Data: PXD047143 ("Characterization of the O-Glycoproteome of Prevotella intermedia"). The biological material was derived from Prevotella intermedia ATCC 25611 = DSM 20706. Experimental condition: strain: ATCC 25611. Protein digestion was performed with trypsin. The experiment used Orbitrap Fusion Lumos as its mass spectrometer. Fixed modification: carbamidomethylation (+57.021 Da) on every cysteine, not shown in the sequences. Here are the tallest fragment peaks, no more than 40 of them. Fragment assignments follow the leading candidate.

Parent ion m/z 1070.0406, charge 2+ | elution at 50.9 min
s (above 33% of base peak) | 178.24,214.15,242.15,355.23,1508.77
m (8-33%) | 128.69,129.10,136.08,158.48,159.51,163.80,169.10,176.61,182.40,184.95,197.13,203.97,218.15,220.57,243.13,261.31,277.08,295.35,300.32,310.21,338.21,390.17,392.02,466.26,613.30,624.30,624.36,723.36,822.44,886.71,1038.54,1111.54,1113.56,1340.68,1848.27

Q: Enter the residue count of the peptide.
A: Its length is 18 residues.

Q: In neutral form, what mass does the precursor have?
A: Evaluating 2 × (m/z − 1.00728) gives 2138.067 Da.

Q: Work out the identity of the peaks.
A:
y(1)-H2O 129.10
immonium Y 136.08
PA internal 169.10
a(2) 214.15
y(2) 218.15
b(2) 242.15
IE internal 243.13
EM[Oxidation] internal 277.08
b(3)-NH3 338.21
b(3) 355.23
IEM[Oxidation] internal 390.17
b(4)-H2O 466.26
b(5)-H2O 613.30
y(5) 624.30
y(6) 723.36
y(7) 822.44
y(9) 1113.56
y(11) 1340.68
y(13) 1508.77

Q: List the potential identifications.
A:
- QLIEM[Oxidation]PALNYQVVNEYAK (confidence 99%)

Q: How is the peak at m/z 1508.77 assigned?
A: Assignment for m/z 1508.77: y(13), i.e. the last 13 residues (PALNYQVVNEYAK), charge 1+.

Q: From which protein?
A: Probable zinc protease pqqL (PI172_0425, A0AAD1BGP7), residues 436 to 453 (shared; other genes: 13).